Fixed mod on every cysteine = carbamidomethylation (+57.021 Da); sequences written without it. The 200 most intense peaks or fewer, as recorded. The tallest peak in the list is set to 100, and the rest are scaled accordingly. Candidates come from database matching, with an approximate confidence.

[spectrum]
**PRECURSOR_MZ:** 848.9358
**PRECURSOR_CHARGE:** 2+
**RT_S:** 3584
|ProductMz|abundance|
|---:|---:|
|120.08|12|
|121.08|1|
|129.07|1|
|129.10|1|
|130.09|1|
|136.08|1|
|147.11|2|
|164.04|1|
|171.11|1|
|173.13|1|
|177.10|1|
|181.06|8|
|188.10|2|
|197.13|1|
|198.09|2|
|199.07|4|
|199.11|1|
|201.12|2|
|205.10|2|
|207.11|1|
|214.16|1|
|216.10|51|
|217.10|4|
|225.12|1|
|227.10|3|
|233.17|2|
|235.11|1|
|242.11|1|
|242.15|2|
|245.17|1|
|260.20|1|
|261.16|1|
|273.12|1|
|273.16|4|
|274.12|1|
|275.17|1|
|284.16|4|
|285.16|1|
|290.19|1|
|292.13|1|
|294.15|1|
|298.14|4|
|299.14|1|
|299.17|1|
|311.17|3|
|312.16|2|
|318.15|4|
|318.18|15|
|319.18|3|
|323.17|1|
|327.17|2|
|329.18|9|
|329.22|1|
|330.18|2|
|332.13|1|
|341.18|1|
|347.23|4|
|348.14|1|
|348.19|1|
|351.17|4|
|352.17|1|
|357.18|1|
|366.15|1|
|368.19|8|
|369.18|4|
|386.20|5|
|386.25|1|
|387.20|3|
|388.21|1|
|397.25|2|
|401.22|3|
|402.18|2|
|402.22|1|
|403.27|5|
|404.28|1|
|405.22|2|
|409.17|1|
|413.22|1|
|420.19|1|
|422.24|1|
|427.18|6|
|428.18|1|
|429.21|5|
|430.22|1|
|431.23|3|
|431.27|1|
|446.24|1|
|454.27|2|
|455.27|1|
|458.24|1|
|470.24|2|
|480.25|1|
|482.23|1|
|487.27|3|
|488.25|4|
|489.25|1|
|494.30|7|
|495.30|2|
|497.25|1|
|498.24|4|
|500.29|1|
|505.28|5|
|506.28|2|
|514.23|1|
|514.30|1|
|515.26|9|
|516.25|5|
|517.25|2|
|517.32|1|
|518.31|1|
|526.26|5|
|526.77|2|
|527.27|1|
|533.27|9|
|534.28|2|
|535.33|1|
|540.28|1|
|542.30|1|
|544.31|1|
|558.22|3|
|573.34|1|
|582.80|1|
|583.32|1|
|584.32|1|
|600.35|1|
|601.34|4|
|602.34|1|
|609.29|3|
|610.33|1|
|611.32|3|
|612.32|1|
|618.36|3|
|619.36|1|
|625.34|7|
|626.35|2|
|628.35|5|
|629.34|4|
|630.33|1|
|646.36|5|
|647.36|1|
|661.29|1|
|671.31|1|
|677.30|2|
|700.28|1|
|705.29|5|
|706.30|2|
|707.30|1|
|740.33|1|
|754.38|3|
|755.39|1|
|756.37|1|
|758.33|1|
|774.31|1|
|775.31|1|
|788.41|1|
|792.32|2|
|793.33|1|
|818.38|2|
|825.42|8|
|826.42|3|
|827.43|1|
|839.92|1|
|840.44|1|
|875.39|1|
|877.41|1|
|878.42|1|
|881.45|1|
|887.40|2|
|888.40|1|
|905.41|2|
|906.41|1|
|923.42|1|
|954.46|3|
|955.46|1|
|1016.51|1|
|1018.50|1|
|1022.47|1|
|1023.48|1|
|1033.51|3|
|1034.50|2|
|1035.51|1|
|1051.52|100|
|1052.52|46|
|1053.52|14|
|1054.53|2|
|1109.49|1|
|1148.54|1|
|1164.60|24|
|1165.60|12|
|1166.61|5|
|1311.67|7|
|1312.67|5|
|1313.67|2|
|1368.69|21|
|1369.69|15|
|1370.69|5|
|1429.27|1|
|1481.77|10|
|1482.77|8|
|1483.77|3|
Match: SQLGFLPEAEMFSLK
Posterior probability: 99%
Next best: none close
PTMs: none | Molecular formula: C78H121N17O23S | Monoisotopic mass: 1695.8542 Da | Mass error: +1.7 ppm | Share of listed intensity explained: 80% | Bond coverage: 13 of 14 | Protein match: High affinity cationic amino acid transporter 1 (SLC7A1, P30825) | Species: Homo sapiens | Neutral mass: 1695.857 Da | Order taken from the database: S1-Q2
Assignments:
y1 147.11
y2 260.20
y3 347.23
y4 494.30
y5 625.34
y6 754.38
y7 825.42
y8 954.46
y9 1051.52
y9 2+ 526.26
y10 1164.60
y10 2+ 582.80
y11 1311.67
y12 1368.69
y13 1481.77
b2 216.10
b3 329.18
b4 386.20
b5 533.27
b6 646.36
y1-H2O 129.10
y1-NH3 130.09
y3-H2O 329.22
y9-H2O 1033.51
b2-H2O 198.09
b2-NH3 199.07
b3-H2O 311.17
b3-NH3 312.16
b4-H2O 368.19
b4-NH3 369.18
b5-H2O 515.26
b5-NH3 516.25
b6-H2O 628.35
a2 188.10
a5 505.28
a6 618.36
parent-H2O 2+ 839.92
int(LG) 171.11
int(SL-CO) 173.13
int(GF-CO) 177.10
int(PE-CO) 199.11
int(SL) 201.12
int(GF) 205.10
int(FS-CO) 207.11
int(QL-CO) 214.16
int(PE) 227.10
int(FL-CO) 233.17
int(FS) 235.11
int(QL) 242.15
int(FL) 261.16
int(PEA) 298.14
int(QLG) 299.17
int(LGF) 318.18
int(FSL-H2O) 330.18
int(AEM) 332.13
int(MFS-H2O) 348.14
int(FSL) 348.19
int(MFS) 366.15
int(PEAE) 427.18
int(PEAEM) 558.22
int(PEAEMF) 705.29
immonium F 120.08
immonium F M+1 121.08
b2 M+1 217.10
int(PEA) M+1 299.14
int(LGF) M+1 319.18
int(PEAE) M+1 428.18
y4 M+1 495.30
a5 M+1 506.28
b5-NH3 M+1 517.25
y9 2+ M+1 526.77
y9 2+ M+2 527.27
b5 M+1 534.28
y5 M+1 626.35
b6 M+1 647.36
int(PEAEMF) M+1 706.30
int(PEAEMF) M+2 707.30
y6 M+1 755.39
y7 M+1 826.42
y8 M+1 955.46
y9-H2O M+1 1034.50
y9-H2O M+2 1035.51
y9 M+1 1052.52
y9 M+2 1053.52
y9 M+3 1054.53
y10 M+1 1165.60
y10 M+2 1166.61
y11 M+1 1312.67
y11 M+2 1313.67
y12 M+1 1369.69
y12 M+2 1370.69
y13 M+1 1482.77
y13 M+2 1483.77

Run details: The sample was sourced from Homo sapiens. Peptides were fragmented with HCD.